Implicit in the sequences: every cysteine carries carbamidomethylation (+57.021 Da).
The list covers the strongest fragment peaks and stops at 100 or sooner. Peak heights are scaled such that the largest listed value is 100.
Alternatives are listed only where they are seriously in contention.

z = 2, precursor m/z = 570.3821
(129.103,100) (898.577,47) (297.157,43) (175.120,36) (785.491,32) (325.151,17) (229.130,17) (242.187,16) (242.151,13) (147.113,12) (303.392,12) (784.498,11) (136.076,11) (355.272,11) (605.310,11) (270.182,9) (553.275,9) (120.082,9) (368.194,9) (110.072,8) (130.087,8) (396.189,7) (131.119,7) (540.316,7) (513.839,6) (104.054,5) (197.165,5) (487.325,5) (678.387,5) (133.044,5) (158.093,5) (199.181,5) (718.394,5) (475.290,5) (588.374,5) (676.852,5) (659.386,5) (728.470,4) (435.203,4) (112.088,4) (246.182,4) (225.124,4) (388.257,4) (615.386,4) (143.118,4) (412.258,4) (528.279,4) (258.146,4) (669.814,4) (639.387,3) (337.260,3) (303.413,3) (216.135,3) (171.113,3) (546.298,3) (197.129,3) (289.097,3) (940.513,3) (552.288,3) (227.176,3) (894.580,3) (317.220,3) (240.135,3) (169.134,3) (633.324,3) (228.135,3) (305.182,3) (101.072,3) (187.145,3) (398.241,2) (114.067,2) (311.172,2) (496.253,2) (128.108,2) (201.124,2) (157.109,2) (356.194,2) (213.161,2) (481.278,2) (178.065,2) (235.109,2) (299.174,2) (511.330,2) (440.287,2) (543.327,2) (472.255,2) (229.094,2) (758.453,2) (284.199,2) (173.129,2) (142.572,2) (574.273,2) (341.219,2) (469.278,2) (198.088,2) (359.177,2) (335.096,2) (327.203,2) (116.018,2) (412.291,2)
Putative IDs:
1. LKIGLQVAAVK (firm, 99%)
Molecular formula: C53H98N14O13 | Mass error: +5.1 ppm | Explained intensity: 42% | Protein: Heat shock protein 60A (Hsp60A, O02649) | Protein's organism: Drosophila melanogaster | Measured neutral mass: 1138.750 Da | Residues whose order the peaks leave open: none
Identified fragments: 101.072 = imm(Q); 129.103 = y1-H2O+; 130.087 = y1-NH3+; 147.113 = y1+; 242.151 = int. VAA; 242.187 = b2+; 246.182 = y2+; 284.199 = int. IGL; 299.174 = int. GLQ; 317.220 = y3+; 337.260 = b3-H2O+; 341.219 = int. LQV; 355.272 = b3+; 388.257 = y4+; 398.241 = int. GLQV; 412.258 = int. IGLQ; 412.291 = b4+; 487.325 = y5+; 513.839 = y10++; 615.386 = y6+; 728.470 = y7+; 785.491 = y8+; 894.580 = b9+; 898.577 = y9+

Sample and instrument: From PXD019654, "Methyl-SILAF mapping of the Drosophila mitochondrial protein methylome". The sample material stems from Drosophila melanogaster. The peptides result from digestion with trypsin. How were the ions fragmented? By HCD.